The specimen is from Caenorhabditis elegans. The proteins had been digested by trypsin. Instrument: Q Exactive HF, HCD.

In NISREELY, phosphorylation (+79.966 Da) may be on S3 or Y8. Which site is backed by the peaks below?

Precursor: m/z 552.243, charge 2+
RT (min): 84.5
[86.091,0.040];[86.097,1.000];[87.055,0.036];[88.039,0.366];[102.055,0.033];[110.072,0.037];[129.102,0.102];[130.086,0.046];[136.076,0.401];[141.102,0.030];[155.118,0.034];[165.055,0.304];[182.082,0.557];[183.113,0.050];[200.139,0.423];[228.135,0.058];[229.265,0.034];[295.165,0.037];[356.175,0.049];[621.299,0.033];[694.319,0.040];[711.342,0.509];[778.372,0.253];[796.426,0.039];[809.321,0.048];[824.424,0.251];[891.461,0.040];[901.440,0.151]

The location is S3: NIS(ph)REELY. Looking at y1+ at 182.082, y2+ at 295.165 and b6+ at 809.321, the match is with S3, not with Y8.

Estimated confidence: 0.99
Peak identities:
182.082 y1+ +Y
295.165 y2+ +L
228.135 b2+ +NI
809.321 b6+
778.372 y6-H3PO4+
891.461 y7-H3PO4+
711.342 b6-H3PO4+
356.175 b6-H3PO4++
824.424 b7-H3PO4+
87.055 a1+
200.139 a2+
86.097 imm L/I
102.055 imm E
136.076 imm Y